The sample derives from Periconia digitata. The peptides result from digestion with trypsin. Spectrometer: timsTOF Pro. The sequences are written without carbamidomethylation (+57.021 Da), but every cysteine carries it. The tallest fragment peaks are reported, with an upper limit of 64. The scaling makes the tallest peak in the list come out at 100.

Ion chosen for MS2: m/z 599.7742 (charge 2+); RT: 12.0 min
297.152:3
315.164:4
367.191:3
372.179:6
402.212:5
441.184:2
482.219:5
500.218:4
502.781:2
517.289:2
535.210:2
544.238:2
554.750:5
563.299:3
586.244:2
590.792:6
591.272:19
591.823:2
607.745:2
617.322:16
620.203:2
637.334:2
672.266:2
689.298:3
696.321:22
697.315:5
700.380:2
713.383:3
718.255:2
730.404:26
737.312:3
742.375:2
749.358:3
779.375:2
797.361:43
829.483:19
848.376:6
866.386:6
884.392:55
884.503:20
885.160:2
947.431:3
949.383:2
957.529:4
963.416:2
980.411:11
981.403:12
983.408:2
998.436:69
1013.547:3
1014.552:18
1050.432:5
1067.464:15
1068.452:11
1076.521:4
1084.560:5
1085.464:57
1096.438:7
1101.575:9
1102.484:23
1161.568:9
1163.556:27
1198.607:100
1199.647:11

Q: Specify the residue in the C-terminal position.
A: Lysine, symbol K.

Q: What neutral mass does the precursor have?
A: Multiplying (m/z − 1.00728) by 2 gives a neutral mass of 1197.534 Da.

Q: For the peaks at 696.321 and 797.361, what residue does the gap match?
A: The gap is 101.040, which matches threonine (T), residue mass 101.048.

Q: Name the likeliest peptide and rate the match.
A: LSNSTDVDGYK (high)

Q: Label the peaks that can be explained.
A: b3-H2O = 297.152, b3 = 315.164, y3 = 367.191, y4 = 482.219, y6 = 696.321, y7 = 797.361, y8-H2O = 866.386, y8 = 884.392, y9-NH3 = 981.403, y9 = 998.436, y10-H2O = 1067.464, y10 = 1085.464

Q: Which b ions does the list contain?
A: b3.

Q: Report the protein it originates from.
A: NAD(P)-binding protein (PDIGIT_LOCUS263, A0A9W4TZB2), residues 269 to 279.

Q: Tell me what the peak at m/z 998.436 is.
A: m/z 998.436, ion y9, the last 9 residues (NSTDVDGYK), charge 1+.

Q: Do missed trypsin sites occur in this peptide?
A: None present.